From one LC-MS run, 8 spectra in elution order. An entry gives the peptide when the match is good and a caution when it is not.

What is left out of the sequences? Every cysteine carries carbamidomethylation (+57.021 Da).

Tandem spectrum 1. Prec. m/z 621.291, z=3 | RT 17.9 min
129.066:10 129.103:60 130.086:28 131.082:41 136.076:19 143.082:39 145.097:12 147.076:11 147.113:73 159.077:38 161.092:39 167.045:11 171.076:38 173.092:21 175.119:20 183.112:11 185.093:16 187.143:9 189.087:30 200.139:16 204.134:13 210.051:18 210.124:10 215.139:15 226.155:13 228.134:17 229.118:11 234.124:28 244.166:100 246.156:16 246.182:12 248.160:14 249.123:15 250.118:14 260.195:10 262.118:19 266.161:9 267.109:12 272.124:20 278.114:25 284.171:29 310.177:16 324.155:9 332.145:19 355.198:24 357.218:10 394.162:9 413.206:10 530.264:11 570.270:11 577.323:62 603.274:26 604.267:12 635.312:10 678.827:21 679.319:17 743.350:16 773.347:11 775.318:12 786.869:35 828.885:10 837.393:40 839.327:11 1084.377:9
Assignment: STTSESGRQEASEVEHK, 0.90
Source protein: Twitchin (unc-22, Q23551)
Peaks accounted for: [(129.103, "y(1)-H2O+"), (130.086, "y(1)-NH3+"), (147.113, "y(1)+"), (161.092, "a(2)+"), (171.076, "b(2)-H2O+"), (189.087, "b(2)+"), (266.161, "y(2)-H2O+"), (272.124, "b(3)-H2O+"), (284.171, "y(2)+"), (635.312, "y(11)++"), (678.827, "y(12)++"), (743.350, "y(13)++"), (786.869, "y(14)++"), (828.885, "y(15)-NH3++"), (837.393, "y(15)++")]

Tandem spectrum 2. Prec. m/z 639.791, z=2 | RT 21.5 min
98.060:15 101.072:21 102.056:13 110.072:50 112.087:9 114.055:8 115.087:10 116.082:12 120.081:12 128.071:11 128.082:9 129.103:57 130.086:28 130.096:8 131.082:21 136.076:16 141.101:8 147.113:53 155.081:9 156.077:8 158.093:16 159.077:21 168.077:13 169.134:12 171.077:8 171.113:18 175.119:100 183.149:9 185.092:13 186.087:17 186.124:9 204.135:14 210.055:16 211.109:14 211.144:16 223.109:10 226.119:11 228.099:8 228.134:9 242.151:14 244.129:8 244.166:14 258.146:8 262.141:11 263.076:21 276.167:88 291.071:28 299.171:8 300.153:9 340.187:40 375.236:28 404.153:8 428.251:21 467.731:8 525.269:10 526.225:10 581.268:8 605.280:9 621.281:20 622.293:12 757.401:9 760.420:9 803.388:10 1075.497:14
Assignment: unknown

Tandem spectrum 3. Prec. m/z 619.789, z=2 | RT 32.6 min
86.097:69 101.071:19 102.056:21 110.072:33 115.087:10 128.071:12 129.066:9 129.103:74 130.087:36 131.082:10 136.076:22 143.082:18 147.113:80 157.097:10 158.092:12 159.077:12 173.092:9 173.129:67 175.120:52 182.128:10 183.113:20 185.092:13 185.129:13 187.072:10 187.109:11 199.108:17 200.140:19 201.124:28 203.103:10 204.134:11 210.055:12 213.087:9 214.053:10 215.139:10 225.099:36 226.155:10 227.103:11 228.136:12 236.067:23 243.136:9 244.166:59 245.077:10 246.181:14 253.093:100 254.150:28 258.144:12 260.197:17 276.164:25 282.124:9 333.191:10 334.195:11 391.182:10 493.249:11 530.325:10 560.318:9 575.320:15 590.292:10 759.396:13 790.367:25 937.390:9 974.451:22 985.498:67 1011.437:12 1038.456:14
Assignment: TVTM[Oxidation]DDNASLR, 0.75 or other, 0.25
Peaks accounted for: [(86.097, "Imm-L/I"), (158.092, "y(1)-NH3+"), (173.129, "a(2)+"), (175.120, "y(1)+"), (183.113, "b(2)-H2O+"), (201.124, "b(2)+"), (560.318, "y(5)+"), (790.367, "y(7)+"), (937.390, "y(8)+"), (974.451, "y(9)-CH4SO+"), (1038.456, "y(9)+")]

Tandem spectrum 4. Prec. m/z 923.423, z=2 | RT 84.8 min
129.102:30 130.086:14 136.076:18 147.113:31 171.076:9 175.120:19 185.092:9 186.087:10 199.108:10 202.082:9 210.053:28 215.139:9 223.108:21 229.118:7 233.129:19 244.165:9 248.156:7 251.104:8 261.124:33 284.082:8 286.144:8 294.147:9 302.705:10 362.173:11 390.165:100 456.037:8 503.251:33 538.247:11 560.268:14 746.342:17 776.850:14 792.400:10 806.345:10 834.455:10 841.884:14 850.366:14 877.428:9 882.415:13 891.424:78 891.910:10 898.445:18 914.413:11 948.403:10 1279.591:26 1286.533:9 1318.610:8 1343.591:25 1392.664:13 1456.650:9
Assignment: not identified

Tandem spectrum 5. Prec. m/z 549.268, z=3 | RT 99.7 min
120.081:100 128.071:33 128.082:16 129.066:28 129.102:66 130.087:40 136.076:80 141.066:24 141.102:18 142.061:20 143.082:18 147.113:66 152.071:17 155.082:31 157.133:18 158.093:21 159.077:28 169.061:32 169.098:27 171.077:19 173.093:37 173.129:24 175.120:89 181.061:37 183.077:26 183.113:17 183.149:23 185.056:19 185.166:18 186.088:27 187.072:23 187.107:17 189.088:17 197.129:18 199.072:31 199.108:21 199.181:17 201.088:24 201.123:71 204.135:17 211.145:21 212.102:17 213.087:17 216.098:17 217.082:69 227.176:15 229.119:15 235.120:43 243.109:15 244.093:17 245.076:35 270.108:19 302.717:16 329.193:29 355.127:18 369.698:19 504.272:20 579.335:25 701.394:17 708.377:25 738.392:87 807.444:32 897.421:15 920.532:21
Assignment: DETSTNFLPHISER, 0.45 or other, 0.55
Peaks accounted for: [(120.081, "Imm-F"), (158.093, "y(1)-NH3+"), (175.120, "y(1)+"), (217.082, "a(2)+"), (245.076, "b(2)+"), (369.698, "y(6)++"), (504.272, "y(4)+"), (738.392, "y(6)+")]

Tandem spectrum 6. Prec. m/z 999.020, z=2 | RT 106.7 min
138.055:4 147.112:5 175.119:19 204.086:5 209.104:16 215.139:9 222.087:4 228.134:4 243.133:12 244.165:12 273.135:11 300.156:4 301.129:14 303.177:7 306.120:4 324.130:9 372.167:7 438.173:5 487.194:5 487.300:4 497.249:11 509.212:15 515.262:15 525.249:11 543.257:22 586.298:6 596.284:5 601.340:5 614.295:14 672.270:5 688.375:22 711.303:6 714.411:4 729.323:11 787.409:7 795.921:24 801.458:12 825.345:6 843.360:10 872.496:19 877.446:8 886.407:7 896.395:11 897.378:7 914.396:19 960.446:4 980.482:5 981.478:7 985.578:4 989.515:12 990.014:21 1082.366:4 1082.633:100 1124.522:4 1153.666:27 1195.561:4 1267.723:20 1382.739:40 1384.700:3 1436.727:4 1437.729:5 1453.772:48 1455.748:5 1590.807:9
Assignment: unidentified

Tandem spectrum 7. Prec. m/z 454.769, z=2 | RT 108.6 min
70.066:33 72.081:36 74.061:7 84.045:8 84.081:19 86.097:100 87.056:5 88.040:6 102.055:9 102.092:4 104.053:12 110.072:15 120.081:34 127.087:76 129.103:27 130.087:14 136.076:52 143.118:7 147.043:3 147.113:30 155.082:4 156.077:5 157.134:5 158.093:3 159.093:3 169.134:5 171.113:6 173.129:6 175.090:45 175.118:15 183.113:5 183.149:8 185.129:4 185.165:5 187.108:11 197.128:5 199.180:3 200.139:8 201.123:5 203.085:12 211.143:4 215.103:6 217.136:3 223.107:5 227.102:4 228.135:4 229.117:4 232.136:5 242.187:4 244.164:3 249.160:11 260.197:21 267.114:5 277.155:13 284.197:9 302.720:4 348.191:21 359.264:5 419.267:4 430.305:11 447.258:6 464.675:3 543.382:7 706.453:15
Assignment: AMYLAVLK, 0.95
Source protein: PAP-associated domain-containing protein (C07D10.5, Q17780)
Peaks accounted for: [(72.081, "Imm-V"), (84.081, "Imm-K-NH3"), (86.097, "Imm-L/I"), (104.053, "Imm-M"), (129.103, "y(1)-H2O+"), (130.087, "y(1)-NH3+"), (136.076, "Imm-Y"), (143.118, "internal AV-CO"), (147.113, "y(1)+"), (157.134, "internal LA-CO"), (171.113, "internal AV"), (175.090, "a(2)+"), (185.129, "internal LA"), (203.085, "b(2)+"), (242.187, "y(2)-H2O+"), (249.160, "internal YL-CO"), (260.197, "y(2)+"), (277.155, "internal YL"), (284.197, "internal LAV"), (348.191, "internal YLA"), (359.264, "y(3)+"), (430.305, "y(4)+"), (447.258, "internal YLAV"), (543.382, "y(5)+"), (706.453, "y(6)+")]

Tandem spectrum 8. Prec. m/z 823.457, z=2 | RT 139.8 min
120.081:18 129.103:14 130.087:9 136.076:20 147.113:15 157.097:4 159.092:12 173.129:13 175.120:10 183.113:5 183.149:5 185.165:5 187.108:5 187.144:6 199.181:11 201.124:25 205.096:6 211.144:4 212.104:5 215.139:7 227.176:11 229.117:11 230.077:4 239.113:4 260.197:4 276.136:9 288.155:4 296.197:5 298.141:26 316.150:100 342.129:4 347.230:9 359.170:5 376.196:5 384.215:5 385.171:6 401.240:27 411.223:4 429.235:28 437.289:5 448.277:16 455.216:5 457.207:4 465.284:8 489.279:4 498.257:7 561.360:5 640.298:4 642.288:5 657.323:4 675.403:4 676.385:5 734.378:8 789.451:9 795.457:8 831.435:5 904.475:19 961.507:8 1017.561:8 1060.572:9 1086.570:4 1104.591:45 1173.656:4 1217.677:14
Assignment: unknown

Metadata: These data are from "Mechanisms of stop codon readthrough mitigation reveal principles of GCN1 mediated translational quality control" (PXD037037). The study's record names Caenorhabditis elegans and Homo sapiens. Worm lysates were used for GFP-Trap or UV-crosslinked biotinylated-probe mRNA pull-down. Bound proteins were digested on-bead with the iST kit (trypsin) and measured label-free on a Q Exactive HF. Protease used: trypsin. Spectra were acquired by HCD fragmentation; the instrument was Q Exactive HF.